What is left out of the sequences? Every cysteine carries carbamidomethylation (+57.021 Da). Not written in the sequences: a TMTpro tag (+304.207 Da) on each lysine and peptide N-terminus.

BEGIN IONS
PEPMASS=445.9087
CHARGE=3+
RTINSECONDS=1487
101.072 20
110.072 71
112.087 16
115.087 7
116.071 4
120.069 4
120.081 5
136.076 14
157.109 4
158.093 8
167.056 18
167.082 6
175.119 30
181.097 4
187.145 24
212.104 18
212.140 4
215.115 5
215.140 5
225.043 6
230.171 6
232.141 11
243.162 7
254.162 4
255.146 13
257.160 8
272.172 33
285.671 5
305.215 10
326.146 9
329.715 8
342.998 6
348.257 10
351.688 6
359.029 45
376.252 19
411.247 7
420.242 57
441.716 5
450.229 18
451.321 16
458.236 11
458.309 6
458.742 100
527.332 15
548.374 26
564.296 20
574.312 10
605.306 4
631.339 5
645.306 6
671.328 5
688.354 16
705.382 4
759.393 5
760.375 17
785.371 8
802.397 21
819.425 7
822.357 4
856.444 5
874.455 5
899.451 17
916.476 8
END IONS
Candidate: DPNNYRPR
Confidence: 0.99
PTMs: only the fixed ones
Molecular formula: C51[13C]7H91N17[15N]2O17
Share of listed intensity explained: 48%
Cleavages seen: 5 of 7
Protein: ATP-binding cassette sub-family E member 1 (ABCE1, P61221)
Residues: 569-576
Taxon: Homo sapiens
Neutral mass: 1334.704 Da
Assignments: y7++ = 458.742 | b1 = 420.242 | y2 = 272.172 | y1 = 175.119 | y6-NH3 = 802.397 | y7-NH3++ = 450.229 | internal PN = 212.104 | y7-NH3 = 899.451 | y5-NH3 = 688.354 | R-NH3 immonium = 112.087 | Y immonium = 136.076 | y2-NH3 = 255.146 | cleaved tag = 305.215 | y4-NH3 = 574.312 | internal PNN = 326.146 | y1-NH3 = 158.093 | y7 = 916.476 | y3-NH3 = 411.247 | y6 = 819.425 | b3 = 631.339 | y5 = 705.382 | y2-H2O = 254.162 | y1-H2O = 157.109

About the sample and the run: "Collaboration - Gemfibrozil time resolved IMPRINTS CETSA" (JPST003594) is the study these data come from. This sample is of Homo sapiens origin. Sample details: strain: PC3; fraction: 5. Digested with trypsin. Instrument: Q Exactive (fragmentation by HCD).